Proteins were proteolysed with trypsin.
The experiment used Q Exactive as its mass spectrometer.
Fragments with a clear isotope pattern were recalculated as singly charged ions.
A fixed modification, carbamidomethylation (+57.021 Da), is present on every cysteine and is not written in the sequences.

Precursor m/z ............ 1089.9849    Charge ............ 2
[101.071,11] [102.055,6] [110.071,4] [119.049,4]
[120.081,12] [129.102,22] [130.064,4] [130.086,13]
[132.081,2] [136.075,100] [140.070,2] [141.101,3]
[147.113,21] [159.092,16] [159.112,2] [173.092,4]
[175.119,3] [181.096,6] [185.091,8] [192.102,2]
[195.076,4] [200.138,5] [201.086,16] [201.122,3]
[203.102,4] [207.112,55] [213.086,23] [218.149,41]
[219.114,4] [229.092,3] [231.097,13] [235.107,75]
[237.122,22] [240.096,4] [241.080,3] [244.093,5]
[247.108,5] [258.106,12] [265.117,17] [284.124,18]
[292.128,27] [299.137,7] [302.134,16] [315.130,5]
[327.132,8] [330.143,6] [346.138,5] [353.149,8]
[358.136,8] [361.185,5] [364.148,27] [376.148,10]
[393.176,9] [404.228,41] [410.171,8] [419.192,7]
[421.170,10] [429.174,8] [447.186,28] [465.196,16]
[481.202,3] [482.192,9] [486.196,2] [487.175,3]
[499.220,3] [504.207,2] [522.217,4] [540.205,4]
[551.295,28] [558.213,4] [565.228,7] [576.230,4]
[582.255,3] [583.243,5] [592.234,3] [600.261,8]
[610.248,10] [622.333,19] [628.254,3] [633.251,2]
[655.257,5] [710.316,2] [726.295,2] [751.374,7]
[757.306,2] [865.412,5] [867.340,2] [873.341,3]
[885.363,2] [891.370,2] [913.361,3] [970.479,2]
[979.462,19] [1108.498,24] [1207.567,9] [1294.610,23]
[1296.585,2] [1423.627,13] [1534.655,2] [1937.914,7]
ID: YAETYQESVENNEAFWAK (0.99)
Modifications: none
Chemical formula: C98H135N23O34
Theoretical neutral mass: 2177.9542 Da
Precursor mass error: +0.5 ppm
Bond coverage: 16 of 17
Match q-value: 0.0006
Observed mass: 2177.955 Da
Peak assignments: 101.071 Q immonium, 102.055 E immonium, 120.081 F immonium, 129.102 y1-H2O, 130.086 y1-NH3, 136.075 Y immonium, 147.113 y1, 159.092 W immonium, 173.092 int AE-CO, 200.138 y2-H2O, 201.086 int AE, 201.122 y2-NH3, 203.102 int ET-CO, 207.112 a2, 213.086 int ET-H2O, 218.149 y2, 219.114 int AF, 229.092 int NN, 231.097 int ET, 235.107 b2, 237.122 int TY-CO, 240.096 int QE-H2O, 244.093 int EN, 247.108 int TY-H2O, 258.106 int QE, 265.117 int TY, 284.124 int AET-H2O, 292.128 int YQ, 302.134 int AET, 315.130 int NEA, 346.138 b3-H2O, 358.136 int ENN, 364.148 b3, 393.176 int TYQ, 404.228 y3, 421.170 int YQE, 429.174 int NNEA, 447.186 b4-H2O, 465.196 b4, 487.175 int ENNE, 522.217 int ETYQ, 551.295 y4, 600.261 a5, 610.248 b5-H2O, 622.333 y5, 628.254 b5, 751.374 y6, 865.412 y7, 867.340 b7-H2O, 885.363 b7, 979.462 y8, 1108.498 y9, 1207.567 y10, 1294.610 y11, 1423.627 y12